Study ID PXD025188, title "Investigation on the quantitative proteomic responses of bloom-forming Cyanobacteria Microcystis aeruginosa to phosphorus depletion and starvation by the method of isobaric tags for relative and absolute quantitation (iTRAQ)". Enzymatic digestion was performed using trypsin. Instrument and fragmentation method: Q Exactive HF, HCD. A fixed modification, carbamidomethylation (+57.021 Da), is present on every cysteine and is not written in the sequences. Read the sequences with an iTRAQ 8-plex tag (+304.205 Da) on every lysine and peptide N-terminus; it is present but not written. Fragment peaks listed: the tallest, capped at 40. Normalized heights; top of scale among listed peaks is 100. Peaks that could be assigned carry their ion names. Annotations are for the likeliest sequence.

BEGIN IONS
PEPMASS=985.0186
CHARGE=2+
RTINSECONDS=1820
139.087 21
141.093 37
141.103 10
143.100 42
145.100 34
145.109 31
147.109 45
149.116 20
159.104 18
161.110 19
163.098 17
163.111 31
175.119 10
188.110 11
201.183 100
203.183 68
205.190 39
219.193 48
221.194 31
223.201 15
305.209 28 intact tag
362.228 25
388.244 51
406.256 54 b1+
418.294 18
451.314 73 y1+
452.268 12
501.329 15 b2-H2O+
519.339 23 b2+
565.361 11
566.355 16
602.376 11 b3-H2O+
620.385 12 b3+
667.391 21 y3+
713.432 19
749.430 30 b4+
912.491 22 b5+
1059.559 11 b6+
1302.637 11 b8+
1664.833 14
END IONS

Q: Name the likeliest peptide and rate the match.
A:
* TITEYFQDTDK (0.99)

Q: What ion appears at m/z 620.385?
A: The peak at m/z 620.385 is assigned to b3+, which represents the first 3 residues (TIT), charge 1+.

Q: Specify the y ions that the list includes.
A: y1 and y3.